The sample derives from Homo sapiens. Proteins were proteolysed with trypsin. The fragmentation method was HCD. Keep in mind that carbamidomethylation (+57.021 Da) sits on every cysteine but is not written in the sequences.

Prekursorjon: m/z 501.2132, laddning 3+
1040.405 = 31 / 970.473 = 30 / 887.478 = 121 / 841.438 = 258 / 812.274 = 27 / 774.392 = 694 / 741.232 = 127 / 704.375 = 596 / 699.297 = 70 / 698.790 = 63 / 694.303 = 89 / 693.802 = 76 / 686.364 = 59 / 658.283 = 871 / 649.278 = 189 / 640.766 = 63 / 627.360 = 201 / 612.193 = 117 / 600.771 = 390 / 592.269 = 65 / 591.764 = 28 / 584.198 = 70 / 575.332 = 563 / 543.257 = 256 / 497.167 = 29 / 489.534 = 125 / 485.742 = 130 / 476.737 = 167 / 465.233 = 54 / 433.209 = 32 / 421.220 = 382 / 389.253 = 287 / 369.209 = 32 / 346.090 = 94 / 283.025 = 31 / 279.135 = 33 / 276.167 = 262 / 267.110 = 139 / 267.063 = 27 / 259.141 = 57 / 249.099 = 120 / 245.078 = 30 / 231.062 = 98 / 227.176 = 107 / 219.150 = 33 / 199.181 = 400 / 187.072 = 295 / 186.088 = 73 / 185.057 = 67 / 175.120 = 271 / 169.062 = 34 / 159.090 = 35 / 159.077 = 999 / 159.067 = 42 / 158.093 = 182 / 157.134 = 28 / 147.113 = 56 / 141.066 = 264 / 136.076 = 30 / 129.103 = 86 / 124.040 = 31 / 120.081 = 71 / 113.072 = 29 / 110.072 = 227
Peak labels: 110.072 (imm H) | 158.093 (y_1-NH3) | 159.077 (a_2) | 159.090 (imm W) | 169.062 (b_2-H2O) | 175.120 (y_1) | 187.072 (b_2) | 231.062 (internal DD) | 245.078 (internal DE) | 249.099 (internal EH-H2O) | 259.141 (y_2-NH3) | 267.110 (internal EH) | 276.167 (y_2) | 346.090 (internal DDD) | 389.253 (y_3) | 421.220 (y_6++) | 476.737 (y_7-H2O++) | 485.742 (y_7++) | 497.167 (internal DDEH) | 543.257 (y_8++) | 575.332 (y_4) | 591.764 (y_9-H2O++) | 600.771 (y_9++) | 649.278 (y_10-H2O++) | 658.283 (y_10++) | 686.364 (y_5-H2O) | 693.802 (y_11++) | 694.303 (y_11++ isotope) | 704.375 (y_5) | 841.438 (y_6) | 970.473 (y_7)
Peptide call: N(deam)ADDDEHEWITR
Probability correct: 99%
Modified residues: deamidation on N1
Molecular formula: C62H88N18O26
Explained intensity: 69%
Backbone bonds with an ion: 11 of 11
Protein: MORN repeat-containing protein 5 (MORN5, Q5VZ52)
Neutral mass: 1500.618 Da